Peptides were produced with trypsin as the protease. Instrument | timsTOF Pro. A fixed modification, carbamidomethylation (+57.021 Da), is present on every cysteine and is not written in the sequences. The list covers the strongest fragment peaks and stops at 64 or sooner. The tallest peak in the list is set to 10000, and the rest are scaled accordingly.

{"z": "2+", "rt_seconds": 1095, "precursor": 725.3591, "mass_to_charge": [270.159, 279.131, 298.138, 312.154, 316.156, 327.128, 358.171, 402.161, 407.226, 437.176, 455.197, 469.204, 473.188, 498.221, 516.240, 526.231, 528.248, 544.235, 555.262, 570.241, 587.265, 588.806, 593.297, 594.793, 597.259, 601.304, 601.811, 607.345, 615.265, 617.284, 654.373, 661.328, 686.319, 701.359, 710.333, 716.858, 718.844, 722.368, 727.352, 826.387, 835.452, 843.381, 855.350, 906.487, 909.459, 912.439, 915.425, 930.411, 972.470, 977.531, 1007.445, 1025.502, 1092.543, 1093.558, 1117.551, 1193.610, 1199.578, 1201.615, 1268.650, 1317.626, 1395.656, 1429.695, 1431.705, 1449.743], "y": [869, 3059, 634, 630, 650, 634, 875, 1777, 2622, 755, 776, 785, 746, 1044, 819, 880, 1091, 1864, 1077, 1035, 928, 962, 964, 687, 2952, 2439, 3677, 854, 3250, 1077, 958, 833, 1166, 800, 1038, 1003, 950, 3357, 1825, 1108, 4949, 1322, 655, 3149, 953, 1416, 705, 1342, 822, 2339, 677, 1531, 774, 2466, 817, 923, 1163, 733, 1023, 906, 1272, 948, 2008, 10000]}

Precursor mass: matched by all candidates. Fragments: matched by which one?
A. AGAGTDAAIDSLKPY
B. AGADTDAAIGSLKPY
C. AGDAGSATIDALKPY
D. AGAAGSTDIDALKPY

The answer is AGAGTDAAIDSLKPY, option A. Looking at matched b and y ions, we get 16 for A, 7 for B, 5 for C and 6 for D.

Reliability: 99%
Fragment annotation:
* 279.131 = y_2
* 358.171 = b_5
* 407.226 = y_3
* 455.197 = b_6-H2O
* 473.188 = b_6
* 516.240 = a_7
* 526.231 = b_7-H2O
* 544.235 = b_7
* 597.259 = b_8-H2O
* 607.345 = y_5
* 615.265 = b_8
* 661.328 = y_13^2
* 710.333 = b_9-H2O
* 716.858 = precursor-NH3^2
* 722.368 = y_6
* 835.452 = y_7
* 843.381 = b_10
* 906.487 = y_8
* 930.411 = b_11
* 977.531 = y_9
* 1025.502 = b_12-H2O
* 1092.543 = y_10
* 1193.610 = y_11
* 1268.650 = b_14